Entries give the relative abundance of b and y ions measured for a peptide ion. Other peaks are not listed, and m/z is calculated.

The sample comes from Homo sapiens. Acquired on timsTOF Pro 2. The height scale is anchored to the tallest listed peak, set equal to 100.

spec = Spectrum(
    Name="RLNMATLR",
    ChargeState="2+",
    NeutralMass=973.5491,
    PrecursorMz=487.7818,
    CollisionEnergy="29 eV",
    masses=np.array([288.203, 384.235, 389.251, 460.288, 515.276, 586.313, 591.328, 687.361, 705.371, 800.445, 818.455]),
    heights=np.array([26, 43, 21, 41, 78, 100, 28, 47, 43, 28, 25]),
    label=["y2", "b3", "y3", "y4", "b4", "b5", "y5", "b6", "y6", "b7", "y7"]
)

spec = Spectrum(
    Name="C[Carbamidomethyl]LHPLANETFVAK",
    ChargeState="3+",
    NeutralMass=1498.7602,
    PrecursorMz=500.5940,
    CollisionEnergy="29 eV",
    masses=np.array([317.218, 346.681, 411.181, 464.287, 496.774, 508.234, 565.334, 621.318, 692.355, 694.377, 806.398, 808.420, 879.457, 935.440, 1036.488, 1089.594]),
    heights=np.array([100, 23, 71, 27, 22, 35, 45, 22, 10, 22, 22, 11, 10, 11, 50, 56]),
    label=["y3", "b6++", "b3", "y4", "y9++", "b4", "y5", "b5", "b6", "y6", "b7", "y7", "y8", "b8", "b9", "y10"]
)

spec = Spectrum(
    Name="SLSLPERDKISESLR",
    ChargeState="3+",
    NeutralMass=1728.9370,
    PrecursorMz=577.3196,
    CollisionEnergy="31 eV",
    masses=np.array([288.155, 416.748, 504.278, 552.312, 591.310, 665.360, 704.394, 721.902, 765.418, 821.960, 947.516, 1103.617]),
    heights=np.array([15, 48, 6, 7, 13, 59, 44, 28, 100, 21, 20, 6]),
    label=["b3", "y7++", "y4", "y9++", "y5", "y11++", "y6", "y12++", "y13++", "y14++", "y8", "y9"]
)